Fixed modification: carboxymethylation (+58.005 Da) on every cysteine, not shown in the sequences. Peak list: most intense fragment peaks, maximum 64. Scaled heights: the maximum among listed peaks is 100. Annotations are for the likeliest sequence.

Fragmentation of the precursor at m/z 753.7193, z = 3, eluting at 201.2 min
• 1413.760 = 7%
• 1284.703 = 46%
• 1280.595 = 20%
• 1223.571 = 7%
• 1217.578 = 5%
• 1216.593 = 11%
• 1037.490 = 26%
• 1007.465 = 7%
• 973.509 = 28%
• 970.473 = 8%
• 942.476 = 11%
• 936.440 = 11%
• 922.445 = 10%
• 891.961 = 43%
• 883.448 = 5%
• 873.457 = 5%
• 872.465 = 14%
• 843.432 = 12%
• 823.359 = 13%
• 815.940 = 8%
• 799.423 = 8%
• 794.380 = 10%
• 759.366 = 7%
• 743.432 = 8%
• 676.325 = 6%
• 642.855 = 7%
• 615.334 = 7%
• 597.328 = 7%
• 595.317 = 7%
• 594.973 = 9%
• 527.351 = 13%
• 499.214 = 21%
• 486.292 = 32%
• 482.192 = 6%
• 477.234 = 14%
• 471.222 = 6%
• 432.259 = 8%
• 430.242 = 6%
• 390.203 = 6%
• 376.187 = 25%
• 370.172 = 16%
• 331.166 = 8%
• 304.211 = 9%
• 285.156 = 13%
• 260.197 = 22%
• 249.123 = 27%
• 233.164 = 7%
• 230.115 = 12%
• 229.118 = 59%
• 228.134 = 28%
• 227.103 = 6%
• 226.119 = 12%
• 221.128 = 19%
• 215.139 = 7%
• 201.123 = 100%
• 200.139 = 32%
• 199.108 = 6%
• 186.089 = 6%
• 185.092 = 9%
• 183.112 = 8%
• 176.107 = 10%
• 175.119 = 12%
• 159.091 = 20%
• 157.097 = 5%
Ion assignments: {"y2+": 260.197, "y4+": 486.292, "y5+": 615.334, "y6+": 743.432, "y7+": 872.465, "y11+": 1284.703, "y11++": 642.855, "y15++": 843.432, "y16++": 891.961, "y17++": 942.476, "b2+": 229.118, "b3+": 376.187, "b4+": 477.234, "y5-H2O+": 597.328, "y16-NH3++": 883.448, "a2+": 201.123, "PS-CO internal": 157.097, "PS internal": 185.092, "GQ internal": 186.089, "TP internal": 199.108, "TL internal": 215.139, "FT-CO internal": 221.128, "EP internal": 227.103, "FT internal": 249.123, "PSGQ internal": 370.172, "PSGQE internal": 499.214}
Suggested sequence: DIFTPSGQEPTLTEKEPELK
P(correct): 99%
Modifications: none
Formula: C100H159N23O36
Backbone bonds with an ion: 10 of 19
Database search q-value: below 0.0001
Source protein: Microtubule-associated protein (MAP2, A0A2R8P7U8)
Taxon: Callithrix jacchus
Precursor neutral mass: 2258.136 Da

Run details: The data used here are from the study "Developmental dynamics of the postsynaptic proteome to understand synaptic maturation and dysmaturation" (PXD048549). The study covers Callithrix jacchus and Mus musculus. Sample details: health: normal; time: adult; extract: postsynaptic density fraction. Proteins were digested with trypsin. Fragment spectra were generated by HCD and measured on Q Exactive HF-X.